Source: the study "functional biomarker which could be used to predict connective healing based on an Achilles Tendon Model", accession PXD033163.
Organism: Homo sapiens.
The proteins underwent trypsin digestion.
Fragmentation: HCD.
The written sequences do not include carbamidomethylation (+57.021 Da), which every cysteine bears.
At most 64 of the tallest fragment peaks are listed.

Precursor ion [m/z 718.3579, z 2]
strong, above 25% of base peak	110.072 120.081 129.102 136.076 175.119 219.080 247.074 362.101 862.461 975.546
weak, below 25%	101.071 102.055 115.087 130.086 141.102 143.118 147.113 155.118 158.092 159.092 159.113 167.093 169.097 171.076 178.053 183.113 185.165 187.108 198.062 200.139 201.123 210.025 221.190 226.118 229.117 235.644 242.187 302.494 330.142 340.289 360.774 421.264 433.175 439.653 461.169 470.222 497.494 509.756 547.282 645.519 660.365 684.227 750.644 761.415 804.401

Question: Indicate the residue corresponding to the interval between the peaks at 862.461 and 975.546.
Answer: For a gap of 113.085, the match is leucine or isoleucine (L/I), with residue mass 113.084.

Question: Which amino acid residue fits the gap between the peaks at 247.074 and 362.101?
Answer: For a gap of 115.027, the match is aspartate (D), with residue mass 115.027.

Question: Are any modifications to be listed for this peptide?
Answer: Modifications to report: none.

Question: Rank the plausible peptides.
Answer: DMDVLTTLSLGDR - 0.99

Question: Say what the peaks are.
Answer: 158.092 -> y1-NH3; 175.119 -> y1; 219.080 -> a2; 247.074 -> b2; 330.142 -> y3-NH3; 362.101 -> b3; 433.175 -> a4; 461.169 -> b4; 547.282 -> y5; 660.365 -> y6; 761.415 -> y7; 862.461 -> y8; 975.546 -> y9

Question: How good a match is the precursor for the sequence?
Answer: The error is -0.8 ppm, given a calculated m/z of 718.3585.

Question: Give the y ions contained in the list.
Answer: y1, y5, y6, y7, y8 and y9.